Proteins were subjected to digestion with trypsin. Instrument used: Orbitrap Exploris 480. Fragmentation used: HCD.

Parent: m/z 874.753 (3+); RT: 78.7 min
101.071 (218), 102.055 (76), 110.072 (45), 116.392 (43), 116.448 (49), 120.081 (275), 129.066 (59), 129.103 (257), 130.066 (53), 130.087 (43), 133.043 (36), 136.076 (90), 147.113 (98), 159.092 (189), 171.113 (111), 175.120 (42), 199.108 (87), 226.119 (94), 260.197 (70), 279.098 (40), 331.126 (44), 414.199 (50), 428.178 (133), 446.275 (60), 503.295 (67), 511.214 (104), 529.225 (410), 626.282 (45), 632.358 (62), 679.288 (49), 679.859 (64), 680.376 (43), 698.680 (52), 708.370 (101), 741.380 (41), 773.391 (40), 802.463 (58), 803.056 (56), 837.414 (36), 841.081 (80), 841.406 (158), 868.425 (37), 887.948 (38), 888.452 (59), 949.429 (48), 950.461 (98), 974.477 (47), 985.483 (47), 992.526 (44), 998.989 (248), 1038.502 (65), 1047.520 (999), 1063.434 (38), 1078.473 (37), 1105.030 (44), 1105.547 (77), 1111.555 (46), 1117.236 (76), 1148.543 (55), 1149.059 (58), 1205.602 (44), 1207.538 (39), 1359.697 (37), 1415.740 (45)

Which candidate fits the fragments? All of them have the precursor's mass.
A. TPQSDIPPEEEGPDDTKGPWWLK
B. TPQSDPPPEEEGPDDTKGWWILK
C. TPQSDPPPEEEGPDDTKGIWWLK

C, sequence TPQSDPPPEEEGPDDTKGIWWLK.

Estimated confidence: firm
Peak annotations:
| m/z | ion |
|---|---|
| 101.071 | imm Q |
| 102.055 | imm E |
| 129.103 | y1-H2O+ |
| 130.087 | y1-NH3+ |
| 147.113 | y1+ |
| 159.092 | imm W |
| 171.113 | a2+ |
| 199.108 | b2+ |
| 226.119 | PQ internal |
| 260.197 | y2+ |
| 331.126 | QSD internal |
| 414.199 | b4+ |
| 428.178 | PQSD internal |
| 446.275 | y3+ |
| 511.214 | b5-H2O+ |
| 529.225 | b5+ |
| 626.282 | b6+ |
| 632.358 | y4+ |
| 679.859 | y11++ |
| 708.370 | y12++ |
| 802.463 | y6+ |
| 837.414 | y14++ |
| 949.429 | b9+ |
| 950.461 | y16++ |
| 998.989 | y17++ |
| 1038.502 | y18-H2O++ |
| 1047.520 | y18++ |
| 1078.473 | b10+ |
| 1105.030 | y19++ |
| 1148.543 | y20++ |
| 1415.740 | y12+ |